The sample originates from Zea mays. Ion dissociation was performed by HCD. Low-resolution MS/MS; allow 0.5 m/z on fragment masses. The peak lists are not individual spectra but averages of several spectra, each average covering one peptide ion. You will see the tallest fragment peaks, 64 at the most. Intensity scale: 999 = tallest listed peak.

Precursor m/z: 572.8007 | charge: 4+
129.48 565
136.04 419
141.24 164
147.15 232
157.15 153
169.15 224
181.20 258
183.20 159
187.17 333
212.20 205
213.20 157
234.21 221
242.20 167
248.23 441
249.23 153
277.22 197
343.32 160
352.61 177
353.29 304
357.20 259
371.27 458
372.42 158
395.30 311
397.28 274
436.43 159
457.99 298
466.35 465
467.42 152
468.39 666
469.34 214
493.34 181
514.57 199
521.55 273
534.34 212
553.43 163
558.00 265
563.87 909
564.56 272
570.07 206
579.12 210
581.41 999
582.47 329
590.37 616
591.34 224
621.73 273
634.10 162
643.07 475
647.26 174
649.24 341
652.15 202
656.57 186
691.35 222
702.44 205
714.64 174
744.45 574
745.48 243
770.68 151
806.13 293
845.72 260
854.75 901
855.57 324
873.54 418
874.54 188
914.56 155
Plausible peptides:
#1 KIEPIPALDHSTIEYDAFTK (99%)
Molecular formula: C105H162N24O33
Marked peaks:
mz,ion
136.04,Imm-Y
147.15,y1
242.20,b2
248.23,y2
343.32,a3
353.29,b3-H2O
371.27,b3
372.42,b3 M+1
395.30,y3
466.35,y4
467.42,y4 M+1
468.39,b4
469.34,b4 M+1
553.43,a5
558.00,b10(2+)
570.07,y15(3+) or b15(3+)
581.41,y5 or b5
643.07,b12-H2O(2+)
652.15,b12(2+)
656.57,y11(2+)
744.45,y6
745.48,y6 M+1
770.68,y13(2+)
806.13,y14(2+)
854.75,b15(2+) or y15(2+)
873.54,y7
874.54,y7 M+1